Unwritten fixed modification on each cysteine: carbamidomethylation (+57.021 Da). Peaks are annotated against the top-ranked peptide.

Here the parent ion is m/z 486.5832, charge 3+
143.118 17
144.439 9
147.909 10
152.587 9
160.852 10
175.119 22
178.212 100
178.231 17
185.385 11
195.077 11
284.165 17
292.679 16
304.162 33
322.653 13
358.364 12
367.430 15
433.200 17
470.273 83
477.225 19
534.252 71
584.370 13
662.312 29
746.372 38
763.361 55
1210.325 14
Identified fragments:
y2 2+ 152.587
y1 175.119
b4 2+ 284.165
y2 304.162
y5-H2O 2+ 322.653
y3 433.200
b3 470.273
y4 534.252
y5 662.312
y6 763.361
Interpretation: LK[GG]NPQTQTEER [99%]
Formula: C59H100N20O23 | Error: +0.5 ppm | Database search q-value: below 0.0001 | Organism: Homo sapiens | Neutral mass: 1456.728 Da

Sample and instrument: The sample derives from Homo sapiens. Enzyme used for proteolysis: trypsin. The instrument was Orbitrap Fusion Lumos, and the fragmentation method was HCD.